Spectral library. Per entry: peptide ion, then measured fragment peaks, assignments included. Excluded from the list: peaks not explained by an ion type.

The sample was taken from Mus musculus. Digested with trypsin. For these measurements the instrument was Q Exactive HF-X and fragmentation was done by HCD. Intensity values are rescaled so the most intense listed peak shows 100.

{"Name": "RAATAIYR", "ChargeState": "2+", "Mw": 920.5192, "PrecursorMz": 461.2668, "mass": [74.06, 86.10, 136.08, 175.12, 321.16, 452.75, 471.27, 522.30, 556.36, 567.32, 584.35, 623.35, 694.39, 719.42, 747.41, 765.42], "y": [16, 40, 53, 92, 26, 100, 22, 4, 14, 8, 37, 5, 9, 16, 19, 24], "ion": ["immonium T", "immonium L/I", "immonium Y", "y_1", "y_2-NH3", "precursor-NH3(2+)", "b_5", "y_4", "a_6", "b_6-NH3", "b_6", "y_5", "y_6", "a_7", "b_7", "y_7"]}
Match probability: 99%

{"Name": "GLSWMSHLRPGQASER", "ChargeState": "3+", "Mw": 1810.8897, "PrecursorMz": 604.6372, "mass": [143.12, 159.09, 171.11, 175.12, 246.12, 258.14, 274.12, 426.21, 450.74, 507.28, 547.93, 575.81, 619.32, 684.84, 744.36, 777.88, 821.40], "y": [83, 43, 34, 36, 21, 12, 21, 5, 9, 18, 17, 23, 86, 98, 21, 47, 100], "ion": ["a_2", "immonium W", "b_2", "y_1", "int. SW-CO", "b_3", "int. SW", "b_4-H2O", "y_8(2+)", "y_9(2+)", "y_14(3+)", "y_10(2+)", "y_11(2+)", "y_12(2+)", "y_7", "y_13(2+)", "y_14(2+)"]}
Match probability: 99%

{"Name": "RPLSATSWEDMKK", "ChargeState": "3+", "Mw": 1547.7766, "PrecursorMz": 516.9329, "mass": [129.10, 147.11, 159.09, 175.12, 304.68, 348.20, 367.25, 525.31, 608.35, 626.37, 650.32, 836.39, 923.43, 1024.47, 1143.53], "y": [100, 32, 45, 29, 4, 3, 3, 22, 7, 12, 18, 10, 9, 2, 2], "ion": ["y_1-H2O", "y_1", "immonium W", "b_3-H2O(2+)", "b_6-H2O(2+)", "b_7-H2O(2+)", "b_3", "b_5", "b_6-H2O", "b_6", "y_5", "y_6", "y_7", "y_8", "b_10"]}
Match probability: 99%

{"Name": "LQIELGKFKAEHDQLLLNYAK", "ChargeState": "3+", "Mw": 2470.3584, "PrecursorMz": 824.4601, "mass": [186.12, 214.16, 218.15, 225.12, 242.15, 355.24, 371.19, 381.22, 391.20, 478.24, 484.28, 495.26, 597.36, 608.34, 721.42, 744.08, 744.41, 938.01, 994.56, 1059.07, 1115.62, 1214.66, 1343.69, 1396.72, 1414.74, 1542.83, 1689.89], "y": [7, 10, 14, 20, 100, 16, 7, 10, 6, 5, 13, 15, 3, 18, 13, 11, 21, 29, 25, 28, 43, 10, 5, 3, 9, 4, 3], "ion": ["int. GK", "a_2", "y_2", "b_2-NH3", "b_2", "b_3", "int. QIE", "y_3", "int. LNY", "y_4-NH3", "b_4", "y_4", "b_5", "y_5", "y_6", "y_19(3+)", "y_19(3+)+i", "y_16(2+)", "y_17(2+)", "y_18(2+)", "y_19(2+)", "y_10", "y_11", "y_12-H2O", "y_12", "y_13", "y_14"]}
Match probability: 99%

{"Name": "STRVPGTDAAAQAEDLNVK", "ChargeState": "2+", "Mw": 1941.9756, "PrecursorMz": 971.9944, "mass": [147.11, 186.12, 200.10, 214.12, 228.13, 228.17, 246.18, 316.11, 328.16, 343.20, 345.19, 360.22, 416.26, 444.26, 473.31, 478.74, 514.26, 578.29, 588.33, 613.81, 678.32, 717.38, 735.84, 788.41, 792.38, 814.40, 849.41, 885.44, 898.94, 956.48, 963.49, 1027.52, 1058.55, 1129.58, 1155.58, 1226.61, 1244.61, 1327.66, 1355.66, 1453.66, 1470.68, 1482.70, 1499.74, 1583.77, 1697.80, 1796.88], "y": [53, 12, 10, 8, 13, 8, 61, 11, 15, 23, 37, 63, 17, 81, 93, 13, 16, 18, 37, 23, 10, 18, 42, 26, 28, 100, 28, 27, 44, 55, 69, 55, 8, 51, 54, 30, 5, 6, 40, 5, 91, 5, 32, 35, 35, 18], "ion": ["y_1", "int. NV-CO", "int. AQ", "int. NV", "int. LN", "y_2-H2O", "y_2", "int. AED", "b_3-NH3", "y_3-NH3", "b_3", "y_3", "a_4", "b_4", "y_4", "b_10(2+)", "b_11(2+)", "b_12(2+)", "y_5", "b_13(2+)", "b_14(2+)", "y_6", "b_15(2+)", "y_7", "b_16(2+)", "b_8", "b_17(2+)", "b_9", "b_18(2+)", "b_10", "precursor-NH3(2+)", "b_11", "y_10", "y_11", "b_12", "b_13", "y_12", "a_14", "b_14", "b_15-NH3", "b_15", "y_15-NH3", "y_15", "b_16", "b_17", "b_18"]}
Match probability: 99%

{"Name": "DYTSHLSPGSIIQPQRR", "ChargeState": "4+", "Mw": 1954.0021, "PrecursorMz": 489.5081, "mass": [136.08, 175.12, 225.10, 251.10, 308.13, 326.15, 338.18, 384.56, 399.24, 496.95, 499.30, 527.81, 539.30, 576.34, 619.85, 676.39, 717.31, 744.92, 780.45, 786.34, 804.36], "y": [41, 22, 14, 100, 9, 18, 8, 10, 9, 18, 11, 34, 11, 65, 55, 44, 4, 6, 5, 4, 3], "ion": ["immonium Y", "y_1", "int. SH", "a_2", "int. TSH-H2O", "int. TSH", "int. SHL", "y_10(3+)", "y_6(2+)", "y_13(3+)", "y_8(2+)", "y_9(2+)", "y_4-NH3", "y_10(2+)", "y_11(2+)", "y_12(2+)", "b_6", "y_13(2+)", "y_6-NH3", "b_7-H2O", "b_7"]}
Match probability: 99%